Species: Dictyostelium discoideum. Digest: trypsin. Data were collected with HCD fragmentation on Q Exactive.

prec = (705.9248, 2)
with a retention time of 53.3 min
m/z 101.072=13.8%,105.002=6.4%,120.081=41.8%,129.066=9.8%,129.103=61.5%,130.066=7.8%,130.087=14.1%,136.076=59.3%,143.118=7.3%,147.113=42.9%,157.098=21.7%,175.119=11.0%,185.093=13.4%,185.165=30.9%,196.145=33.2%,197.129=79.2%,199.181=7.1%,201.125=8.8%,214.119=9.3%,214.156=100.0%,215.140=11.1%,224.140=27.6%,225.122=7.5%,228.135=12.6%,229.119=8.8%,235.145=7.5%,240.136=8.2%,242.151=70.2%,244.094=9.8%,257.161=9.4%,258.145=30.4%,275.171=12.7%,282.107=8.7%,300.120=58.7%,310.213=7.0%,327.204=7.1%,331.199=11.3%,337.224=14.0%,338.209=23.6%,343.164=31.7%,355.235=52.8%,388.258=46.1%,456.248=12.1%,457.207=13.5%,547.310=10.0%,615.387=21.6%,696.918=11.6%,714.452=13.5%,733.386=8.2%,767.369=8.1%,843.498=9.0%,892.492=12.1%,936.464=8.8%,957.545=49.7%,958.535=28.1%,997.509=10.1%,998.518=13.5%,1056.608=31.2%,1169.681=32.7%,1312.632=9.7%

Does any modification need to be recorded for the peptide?
No, there is none to report.

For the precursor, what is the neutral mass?
1409.835 Da, where the mass equals 2 times (m/z − 1.00728).

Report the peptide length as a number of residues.
Residue count: 12.

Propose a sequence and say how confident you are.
{"QLLVNEVNILQK": "almost certain"}

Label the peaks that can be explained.
101.072 -> a1, 129.103 -> y1-H2O, 130.087 -> y1-NH3, 147.113 -> y1, 201.125 -> EV-CO internal, 214.119 -> VN internal, 214.156 -> a2, 224.140 -> b2-H2O, 225.122 -> b2-NH3, 228.135 -> NI internal, 229.119 -> EV internal, 242.151 -> b2, 244.094 -> NE internal, 257.161 -> y2-H2O, 258.145 -> y2-NH3, 275.171 -> y2, 327.204 -> LVN internal, 337.224 -> b3-H2O, 338.209 -> b3-NH3, 343.164 -> VNE internal, 355.235 -> b3, 388.258 -> y3, 456.248 -> LVNE internal, 457.207 -> NEVN internal, 615.387 -> y5, 696.918 -> precursor-H2O(2+), 714.452 -> y6, 843.498 -> y7, 892.492 -> b8-H2O, 957.545 -> y8, 1056.608 -> y9, 1169.681 -> y10

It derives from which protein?
Probable serine/threonine-protein kinase nek2 (nek2, Q55BN8), residues 46 to 57.

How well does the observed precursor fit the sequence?
Theory gives m/z 705.9194; the error is then +7.7 ppm.

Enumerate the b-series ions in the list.
b2 and b3.

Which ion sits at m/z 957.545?
The annotation at m/z 957.545 is y8, which stands for the last 8 residues (NEVNILQK), charge 1+.